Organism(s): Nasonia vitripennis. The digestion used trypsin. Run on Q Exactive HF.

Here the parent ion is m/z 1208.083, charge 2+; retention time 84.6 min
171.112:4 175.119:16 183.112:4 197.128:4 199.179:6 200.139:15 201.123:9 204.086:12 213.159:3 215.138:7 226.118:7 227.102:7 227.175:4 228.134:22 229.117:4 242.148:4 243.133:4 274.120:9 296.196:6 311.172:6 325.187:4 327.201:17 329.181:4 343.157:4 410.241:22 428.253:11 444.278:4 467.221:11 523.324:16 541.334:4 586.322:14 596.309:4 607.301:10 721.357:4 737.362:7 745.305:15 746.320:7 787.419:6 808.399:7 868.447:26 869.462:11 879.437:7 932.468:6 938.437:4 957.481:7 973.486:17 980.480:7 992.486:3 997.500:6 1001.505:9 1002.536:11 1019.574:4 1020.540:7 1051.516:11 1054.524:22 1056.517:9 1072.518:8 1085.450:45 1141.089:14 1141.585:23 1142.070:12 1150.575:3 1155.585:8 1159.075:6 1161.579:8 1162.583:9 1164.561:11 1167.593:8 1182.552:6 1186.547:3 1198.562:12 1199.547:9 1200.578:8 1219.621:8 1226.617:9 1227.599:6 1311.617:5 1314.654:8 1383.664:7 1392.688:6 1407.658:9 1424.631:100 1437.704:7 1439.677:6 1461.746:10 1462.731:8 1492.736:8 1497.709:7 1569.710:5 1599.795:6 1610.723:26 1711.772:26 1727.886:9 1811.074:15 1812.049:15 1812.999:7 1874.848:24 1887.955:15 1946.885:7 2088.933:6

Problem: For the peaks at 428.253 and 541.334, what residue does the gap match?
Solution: The gap is 113.081, which matches leucine or isoleucine (L/I), residue mass 113.084.

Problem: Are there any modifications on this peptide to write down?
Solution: No, nothing to report.

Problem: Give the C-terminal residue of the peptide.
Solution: The residue is arginine (R).

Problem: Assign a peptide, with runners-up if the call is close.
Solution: NLVTIYTWPEIPQDYDYER
Est. probability: 0.99

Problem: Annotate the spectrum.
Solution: {"y1": 175.119, "y3": 467.221, "y5": 745.305, "y8": 1085.450, "y11": 1424.631, "y12": 1610.723, "y13": 1711.772, "y14": 1874.848, "y16": 2088.933, "b2": 228.134, "b3": 327.201, "b4": 428.253, "b5": 541.334, "y18-H2O++": 1142.070, "b4-H2O": 410.241, "b5-H2O": 523.324, "b10-NH3": 1200.578, "a2": 200.139, "parent-NH3++": 1199.547}

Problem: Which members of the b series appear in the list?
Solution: b2, b3, b4 and b5.

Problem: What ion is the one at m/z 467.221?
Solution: Peak at m/z 467.221, assigned y3: the last 3 residues (YER), charge 1+.

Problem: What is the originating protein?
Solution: Small ribosomal subunit protein mS35 mitochondrial conserved domain-containing protein (A0A7M7QJE4), residues 277 to 295.